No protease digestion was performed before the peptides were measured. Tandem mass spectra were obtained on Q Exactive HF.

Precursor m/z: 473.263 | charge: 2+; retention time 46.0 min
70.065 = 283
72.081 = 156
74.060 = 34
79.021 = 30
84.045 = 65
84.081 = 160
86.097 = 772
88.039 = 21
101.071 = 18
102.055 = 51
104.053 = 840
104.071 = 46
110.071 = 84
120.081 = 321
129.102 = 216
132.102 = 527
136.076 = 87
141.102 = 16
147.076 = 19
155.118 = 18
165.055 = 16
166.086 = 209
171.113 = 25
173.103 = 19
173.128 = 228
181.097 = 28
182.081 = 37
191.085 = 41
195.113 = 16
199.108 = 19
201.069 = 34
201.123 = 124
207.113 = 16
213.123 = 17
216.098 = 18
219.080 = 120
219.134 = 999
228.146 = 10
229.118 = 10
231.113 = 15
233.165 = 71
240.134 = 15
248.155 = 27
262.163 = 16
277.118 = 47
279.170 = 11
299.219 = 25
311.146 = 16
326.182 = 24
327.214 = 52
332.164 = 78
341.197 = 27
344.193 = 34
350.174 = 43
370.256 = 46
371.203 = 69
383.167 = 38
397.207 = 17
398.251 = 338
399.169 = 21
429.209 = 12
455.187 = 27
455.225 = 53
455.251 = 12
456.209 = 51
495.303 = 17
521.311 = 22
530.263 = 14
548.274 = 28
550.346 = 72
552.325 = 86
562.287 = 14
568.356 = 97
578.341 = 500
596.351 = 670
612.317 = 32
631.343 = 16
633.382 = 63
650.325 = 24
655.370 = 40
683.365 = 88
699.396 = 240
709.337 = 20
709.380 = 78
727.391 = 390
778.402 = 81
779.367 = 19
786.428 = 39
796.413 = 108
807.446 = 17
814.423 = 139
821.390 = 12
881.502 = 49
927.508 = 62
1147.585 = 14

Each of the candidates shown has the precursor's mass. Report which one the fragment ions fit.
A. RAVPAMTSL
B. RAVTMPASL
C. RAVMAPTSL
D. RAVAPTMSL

It's D: RAVAPTMSL.

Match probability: 0.99
Interpreted peaks: 70.07 imm P, 72.08 imm V, 74.06 imm T, 86.10 imm L/I, 104.05 imm M, 132.10 y1, 171.11 internal AV, 181.10 internal PT-H2O, 191.09 internal MS-CO, 199.11 internal PT, 201.07 internal MS-H2O, 201.12 y2-H2O, 219.08 internal MS, 219.13 y2, 228.15 b2, 248.16 b5^2, 299.22 a3, 327.21 b3, 332.16 y3-H2O, 350.17 y3, 370.26 a4, 398.25 b4, 495.30 b5, 530.26 y5-H2O, 548.27 y5, 568.36 a6, 578.34 b6-H2O, 596.35 b6, 699.40 a7, 709.38 b7-H2O, 727.39 b7, 786.43 a8, 796.41 b8-H2O, 814.42 b8
Further peaks fit a co-eluting peptide: SSAHPGLEF (2+, m/z 472.73): 166.09 y1, 383.17 b4, 562.29 y5, 650.33 b7, 779.37 b8